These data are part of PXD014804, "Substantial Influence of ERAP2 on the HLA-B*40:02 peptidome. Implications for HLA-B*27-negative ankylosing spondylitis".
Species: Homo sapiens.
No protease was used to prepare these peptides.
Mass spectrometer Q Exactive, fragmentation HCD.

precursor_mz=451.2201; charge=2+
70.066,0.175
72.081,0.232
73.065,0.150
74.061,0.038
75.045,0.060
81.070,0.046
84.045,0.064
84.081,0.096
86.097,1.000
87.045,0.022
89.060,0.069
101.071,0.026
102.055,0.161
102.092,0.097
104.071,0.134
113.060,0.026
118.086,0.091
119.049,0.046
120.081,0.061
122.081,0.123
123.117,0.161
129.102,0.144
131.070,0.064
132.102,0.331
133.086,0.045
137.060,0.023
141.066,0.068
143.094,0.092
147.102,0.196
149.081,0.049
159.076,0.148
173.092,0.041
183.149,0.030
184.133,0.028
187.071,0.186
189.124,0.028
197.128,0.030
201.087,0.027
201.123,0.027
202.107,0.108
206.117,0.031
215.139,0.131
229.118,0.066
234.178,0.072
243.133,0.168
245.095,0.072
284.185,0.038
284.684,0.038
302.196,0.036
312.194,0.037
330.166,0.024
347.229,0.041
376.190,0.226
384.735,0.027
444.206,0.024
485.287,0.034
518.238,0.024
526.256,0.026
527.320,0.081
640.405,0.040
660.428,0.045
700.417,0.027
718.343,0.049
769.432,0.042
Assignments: 132.102 y1 +L, 376.190 y3 +PM(ox), 187.071 b2 +GE, 526.256 b5 +EPL, 215.139 y2-CH4SO, 312.194 y3-CH4SO, 159.076 a2, 70.066 Imm-P, 84.045 Imm-E-H2O, 86.097 Imm-L/I, 102.055 Imm-E
Peptide: GEEPLPM(ox)L 0.70; alternatively something else 0.30
Observed mass: 900.426 Da